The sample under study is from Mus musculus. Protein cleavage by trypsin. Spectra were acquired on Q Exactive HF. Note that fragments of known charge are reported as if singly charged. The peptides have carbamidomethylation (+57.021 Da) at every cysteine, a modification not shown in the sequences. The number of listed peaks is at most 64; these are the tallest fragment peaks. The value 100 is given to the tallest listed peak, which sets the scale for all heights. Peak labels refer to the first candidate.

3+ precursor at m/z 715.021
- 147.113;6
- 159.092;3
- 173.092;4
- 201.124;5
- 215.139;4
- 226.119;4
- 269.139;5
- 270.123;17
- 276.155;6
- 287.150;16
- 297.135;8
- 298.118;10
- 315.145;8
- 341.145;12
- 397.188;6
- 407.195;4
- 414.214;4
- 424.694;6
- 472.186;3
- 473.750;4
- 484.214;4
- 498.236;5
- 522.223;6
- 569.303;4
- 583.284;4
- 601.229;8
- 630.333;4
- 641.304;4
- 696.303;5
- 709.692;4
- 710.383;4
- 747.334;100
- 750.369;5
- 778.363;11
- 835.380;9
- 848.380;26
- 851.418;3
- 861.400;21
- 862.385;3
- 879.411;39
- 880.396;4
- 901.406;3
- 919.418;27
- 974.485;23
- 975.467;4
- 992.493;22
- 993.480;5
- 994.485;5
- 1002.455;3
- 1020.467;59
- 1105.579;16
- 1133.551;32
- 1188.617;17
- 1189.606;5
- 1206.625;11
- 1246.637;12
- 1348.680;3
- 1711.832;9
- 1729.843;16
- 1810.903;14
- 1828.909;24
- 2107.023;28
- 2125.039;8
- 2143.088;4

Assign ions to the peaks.
  147.11 y1
  159.09 immonium W
  173.09 internal TA
  201.12 internal VT
  215.14 internal TL
  226.12 internal PQ
  276.16 y2
  287.15 a2
  297.14 b2-H2O
  298.12 b2-NH3
  315.15 b2
  341.15 internal PQD
  397.19 b3-NH3
  407.20 y3
  414.21 b3
  424.69 y7++
  472.19 internal PQDM
  498.24 b4-NH3
  522.22 y4
  601.23 internal PQDME
  641.30 b6-H2O
  747.33 y6
  778.36 b7-H2O
  848.38 y7
  879.41 b8-H2O
  880.40 b8-NH3
  901.41 y8-H2O
  919.42 y8
  992.49 b9-H2O
  993.48 b9-NH3
  994.49 b9-NH3 M+1
  1002.46 y9-H2O
  1020.47 y9
  1105.58 b10-H2O
  1133.55 y10
  1206.63 b11-H2O
  1246.64 y11
  1711.83 y16-H2O
  1729.84 y16
  1810.90 y17-H2O
  1828.91 y17

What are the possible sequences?
QWVTSGHTLLTATPQDMEK (confidence 99%)

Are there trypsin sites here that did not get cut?
Zero.

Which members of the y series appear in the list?
y1, y2, y3, y4, y6, y7, y8, y9, y10, y11, y16 and y17.